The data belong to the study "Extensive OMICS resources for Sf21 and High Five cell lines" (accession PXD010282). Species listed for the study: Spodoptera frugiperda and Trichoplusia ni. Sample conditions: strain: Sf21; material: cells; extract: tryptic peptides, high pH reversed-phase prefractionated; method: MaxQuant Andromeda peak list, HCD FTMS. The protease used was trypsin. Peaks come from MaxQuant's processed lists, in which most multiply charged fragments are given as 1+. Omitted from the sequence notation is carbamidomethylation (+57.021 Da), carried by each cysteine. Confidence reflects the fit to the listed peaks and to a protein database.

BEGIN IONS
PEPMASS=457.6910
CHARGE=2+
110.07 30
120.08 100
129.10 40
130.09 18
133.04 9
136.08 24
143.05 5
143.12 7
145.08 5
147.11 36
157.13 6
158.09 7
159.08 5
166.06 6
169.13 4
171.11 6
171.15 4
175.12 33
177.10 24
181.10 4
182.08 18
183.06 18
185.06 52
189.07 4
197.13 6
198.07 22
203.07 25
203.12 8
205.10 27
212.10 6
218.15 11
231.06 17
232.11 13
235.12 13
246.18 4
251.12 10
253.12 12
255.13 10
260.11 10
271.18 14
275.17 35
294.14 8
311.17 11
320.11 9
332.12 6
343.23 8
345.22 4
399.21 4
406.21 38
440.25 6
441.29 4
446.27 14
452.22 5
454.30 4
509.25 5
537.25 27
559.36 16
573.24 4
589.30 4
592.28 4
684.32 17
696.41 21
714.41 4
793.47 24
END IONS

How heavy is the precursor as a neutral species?
The calculation (m/z − 1.00728) × 2 returns 913.367 Da.

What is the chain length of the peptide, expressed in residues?
The peptide is 8 residues long.

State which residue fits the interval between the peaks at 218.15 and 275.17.
The separation is 57.02, consistent with glycine (G) at residue mass 57.02.

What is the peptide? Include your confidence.
  DDFMMGAK, probability 99%

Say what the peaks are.
- y1, 147.11
- y2, 218.15
- y3, 275.17
- y4, 406.21
- y5, 537.25
- y6, 684.32
- b2, 231.06
- y1-18, 129.10
- y1-17, 130.09
- a2, 203.07
- internal MGA, 260.11
- internal MMG, 320.11
- immonium F, 120.08